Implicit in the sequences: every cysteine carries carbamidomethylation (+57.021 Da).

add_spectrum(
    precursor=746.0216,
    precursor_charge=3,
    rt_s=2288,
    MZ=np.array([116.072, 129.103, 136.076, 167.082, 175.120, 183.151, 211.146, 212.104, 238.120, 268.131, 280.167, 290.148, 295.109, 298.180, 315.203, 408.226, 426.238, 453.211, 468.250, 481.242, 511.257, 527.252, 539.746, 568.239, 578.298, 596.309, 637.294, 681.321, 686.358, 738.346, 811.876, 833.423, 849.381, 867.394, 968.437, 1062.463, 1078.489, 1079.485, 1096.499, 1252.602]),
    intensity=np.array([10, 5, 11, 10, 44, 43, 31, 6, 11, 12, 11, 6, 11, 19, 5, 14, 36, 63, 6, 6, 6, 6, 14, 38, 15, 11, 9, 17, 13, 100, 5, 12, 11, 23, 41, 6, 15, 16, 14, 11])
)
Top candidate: STPLSQPSAN[Deamidated]GVQTEGLDYDR
Assignment confidence: 0.99
Modifications: deamidation on N10; Formula: C93H146N26O38; Bonds covered: 10 of 20; Protein: Protein enabled homolog (ENAH, Q8N8S7); Protein positions: 537-557; Neutral mass: 2235.043 Da; Order not fixed by the main ion series: S1-Q6, P7-V12
Labelled peaks: 136.08 is immonium Y, 175.12 is y1, 183.15 is internal PL-CO, 211.15 is internal PL, 268.13 is b3-H2O, 280.17 is internal PLS-H2O, 290.15 is y2, 298.18 is internal PLS, 426.24 is internal PLSQ, 453.21 is y3, 468.25 is b5-H2O, 527.25 is internal PSAN[Deamidated]GV, 539.75 is y9-H2O²⁺, 568.24 is y4, 596.31 is b6-H2O, 681.32 is y5, 738.35 is y6, 811.88 is y15²⁺, 849.38 is y7-H2O, 867.39 is y7, 968.44 is y8, 1078.49 is y9-H2O, 1079.49 is y9-H2O M+1, 1096.50 is y9

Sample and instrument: The sample was obtained from Homo sapiens. The proteins were cleaved with trypsin. The fragmentation method was HCD.